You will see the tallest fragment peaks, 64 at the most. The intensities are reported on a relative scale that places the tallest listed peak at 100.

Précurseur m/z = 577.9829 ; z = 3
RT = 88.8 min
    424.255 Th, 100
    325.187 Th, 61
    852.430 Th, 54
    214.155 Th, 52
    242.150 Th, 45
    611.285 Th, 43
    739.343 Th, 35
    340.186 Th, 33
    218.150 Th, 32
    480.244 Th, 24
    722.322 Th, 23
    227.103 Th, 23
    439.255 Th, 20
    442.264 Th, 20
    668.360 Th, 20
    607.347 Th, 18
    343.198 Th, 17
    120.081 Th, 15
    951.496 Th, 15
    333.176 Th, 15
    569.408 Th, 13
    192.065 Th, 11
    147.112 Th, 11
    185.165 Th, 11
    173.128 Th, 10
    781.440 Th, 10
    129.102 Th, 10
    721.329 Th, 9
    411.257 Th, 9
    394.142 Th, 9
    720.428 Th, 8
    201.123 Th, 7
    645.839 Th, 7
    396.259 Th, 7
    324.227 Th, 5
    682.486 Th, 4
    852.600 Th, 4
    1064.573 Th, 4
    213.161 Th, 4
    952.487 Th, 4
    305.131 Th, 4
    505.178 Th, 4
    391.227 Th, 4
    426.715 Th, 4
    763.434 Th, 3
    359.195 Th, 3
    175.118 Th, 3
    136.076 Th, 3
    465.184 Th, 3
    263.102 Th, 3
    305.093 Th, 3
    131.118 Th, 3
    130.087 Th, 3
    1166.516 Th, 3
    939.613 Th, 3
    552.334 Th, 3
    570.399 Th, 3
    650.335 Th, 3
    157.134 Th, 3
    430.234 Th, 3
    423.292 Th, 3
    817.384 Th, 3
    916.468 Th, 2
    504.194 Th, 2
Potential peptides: {"[+57.0215]-ALTVPELVLQMFDAK": "fair, 75%"}
Explained peaks: imm(F) at 120.081 | y1-18 at 129.102 | y1-17 at 130.087 | y1 at 147.112 | internal LV-28 at 185.165 | y2-17 at 201.123 | internal LV at 213.161 | a2 at 214.155 | y2 at 218.150 | internal PE at 227.103 | b2 at 242.150 | internal FD at 263.102 | b3-18 at 325.187 | y3 at 333.176 | internal PEL at 340.186 | b3 at 343.198 | internal MFD at 394.142 | internal LTVP at 411.257 | b4-18 at 424.255 | y7^2 at 426.715 | internal VPEL at 439.255 | b4 at 442.264 | y4 at 480.244 | internal PELVL at 552.334 | y5 at 611.285 | y11^2 at 645.839 | b6 at 668.360 | y6-18 at 721.329 | y6-17 at 722.322 | y6 at 739.343 | b7-18 at 763.434 | b7 at 781.440 | y7 at 852.430 | y8 at 951.496 | y9 at 1064.573

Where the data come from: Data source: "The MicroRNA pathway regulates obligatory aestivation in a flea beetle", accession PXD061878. This one is from Psylliodes chrysocephalus. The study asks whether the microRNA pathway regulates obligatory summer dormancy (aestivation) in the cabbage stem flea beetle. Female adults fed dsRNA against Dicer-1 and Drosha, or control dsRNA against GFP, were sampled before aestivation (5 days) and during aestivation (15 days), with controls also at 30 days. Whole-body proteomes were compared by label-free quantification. Experimental condition: material: whole body, adult females (pool of 4). Proteins were proteolysed with trypsin. Acquisition: HCD on Q Exactive.